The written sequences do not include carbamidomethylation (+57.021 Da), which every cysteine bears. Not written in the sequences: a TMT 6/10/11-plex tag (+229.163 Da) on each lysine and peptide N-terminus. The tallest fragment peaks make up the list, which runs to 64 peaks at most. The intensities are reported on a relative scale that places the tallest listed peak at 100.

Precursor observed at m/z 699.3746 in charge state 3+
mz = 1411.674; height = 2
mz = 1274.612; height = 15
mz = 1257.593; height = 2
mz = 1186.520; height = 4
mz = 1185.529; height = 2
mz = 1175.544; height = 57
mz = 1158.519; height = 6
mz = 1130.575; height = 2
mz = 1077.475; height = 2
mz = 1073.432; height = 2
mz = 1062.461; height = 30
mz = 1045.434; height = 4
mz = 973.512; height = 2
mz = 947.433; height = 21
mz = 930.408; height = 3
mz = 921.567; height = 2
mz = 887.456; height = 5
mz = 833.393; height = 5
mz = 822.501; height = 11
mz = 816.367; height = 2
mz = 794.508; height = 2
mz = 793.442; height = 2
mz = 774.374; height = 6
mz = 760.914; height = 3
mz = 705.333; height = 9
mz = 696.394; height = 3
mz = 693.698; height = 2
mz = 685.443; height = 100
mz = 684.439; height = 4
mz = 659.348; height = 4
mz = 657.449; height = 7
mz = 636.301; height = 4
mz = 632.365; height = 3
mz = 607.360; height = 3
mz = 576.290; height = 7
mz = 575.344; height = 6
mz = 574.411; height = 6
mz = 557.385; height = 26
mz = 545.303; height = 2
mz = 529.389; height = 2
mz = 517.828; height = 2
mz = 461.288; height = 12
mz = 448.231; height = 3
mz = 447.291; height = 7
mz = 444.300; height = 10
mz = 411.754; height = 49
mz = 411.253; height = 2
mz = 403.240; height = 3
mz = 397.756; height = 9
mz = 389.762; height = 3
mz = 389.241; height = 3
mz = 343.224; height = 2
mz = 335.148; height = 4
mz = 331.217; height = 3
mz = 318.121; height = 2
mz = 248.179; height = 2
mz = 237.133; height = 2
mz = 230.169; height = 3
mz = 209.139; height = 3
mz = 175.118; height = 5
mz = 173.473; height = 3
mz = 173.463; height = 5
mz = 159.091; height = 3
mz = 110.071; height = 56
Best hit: TLLQHVLDNQEQICR (firm)
Modifications: only the fixed ones
Theoretical neutral mass: 2095.1047 Da
Explained intensity: 84%
Bonds covered: 14 of 14
Species: Chaetomium thermophilum
Order not shown by the fragments: none
Peak identities: y1 175.12, y2 335.15, y3 448.23, y4 576.29, y5 705.33, y6 833.39, y7 947.43, y8 1062.46, y9 1175.54, y10 1274.61, y11 1411.67, b1 331.22, b2 444.30, b3 557.39, b4 685.44, b5 822.50, b5(2+) 411.75, b6 921.57, b6(2+) 461.29, b7(2+) 517.83, b8(2+) 575.34, b9(2+) 632.37, b10(2+) 696.39, b11(2+) 760.91, y2-NH3 318.12, y6-NH3 816.37, y7-NH3 930.41, y8-NH3 1045.43, y9-NH3 1158.52, y10-NH3 1257.59, b5-NH3(2+) 403.24, a3 529.39, a4 657.45, a5 794.51, precursor-NH3(3+) 693.70, internal-HV-CO 209.14, internal-HV 237.13, imm(H) 110.07, tag ion 230.17

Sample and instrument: Source organism: Thermochaetoides thermophila. Sample details: strain: CGMCC 3.17990; material: mycelium; medium: CCM medium; time: 3 days growth; temperature: 30, 50 and 55 °C mixed in one TMT set; fraction: 11. Digestion was done with trypsin. Instrument used: Q Exactive Plus. Fragmentation used: HCD.